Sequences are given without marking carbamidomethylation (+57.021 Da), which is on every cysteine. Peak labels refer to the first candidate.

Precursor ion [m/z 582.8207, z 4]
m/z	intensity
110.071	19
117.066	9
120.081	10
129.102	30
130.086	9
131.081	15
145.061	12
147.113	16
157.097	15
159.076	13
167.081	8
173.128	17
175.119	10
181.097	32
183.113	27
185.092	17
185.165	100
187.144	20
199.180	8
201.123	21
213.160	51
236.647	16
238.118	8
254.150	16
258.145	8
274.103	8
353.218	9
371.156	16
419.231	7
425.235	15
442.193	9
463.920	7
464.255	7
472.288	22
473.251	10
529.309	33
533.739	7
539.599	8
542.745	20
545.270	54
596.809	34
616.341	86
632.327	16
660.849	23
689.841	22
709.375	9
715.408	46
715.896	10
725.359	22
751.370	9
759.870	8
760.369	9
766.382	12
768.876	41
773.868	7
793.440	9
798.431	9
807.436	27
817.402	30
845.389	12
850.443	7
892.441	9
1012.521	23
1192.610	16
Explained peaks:
- 175.119: y1
- 472.288: y4
- 236.647: y4²⁺
- 529.309: y5
- 616.341: y6
- 715.408: y7
- 145.061: b2
- 751.370: b8
- 850.443: b9
- 660.849: b14²⁺
- 709.375: b15²⁺
- 473.251: b15³⁺
- 807.436: b17²⁺
- 798.431: b17-H2O²⁺
- 117.066: a2
- 258.145: int VSA
- 110.071: immonium H
Shortlist:
  SGPGTHLTVSAKPSPPVVSGPTVR, probability 0.90
Mods: none
Chemical formula: C102H170N30O32
Monoisotopic mass: 2327.2597 Da
Error: -2.6 ppm
Matched intensity: 29%
Bond coverage: 10 of 23
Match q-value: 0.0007
Protein match: Signal regulatory protein alpha (SIRPA, A0A3Q1M4J0)
Taxon: Bos taurus
Precursor neutral mass: 2327.254 Da

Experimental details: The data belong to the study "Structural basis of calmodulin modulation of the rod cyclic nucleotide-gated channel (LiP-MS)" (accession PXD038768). The sample analysed here came from Bos taurus. Recorded for this sample: material: rod outer segment membranes. Digest: trypsin. The fragmentation method was HCD, and the measurements were made on Orbitrap Exploris 480.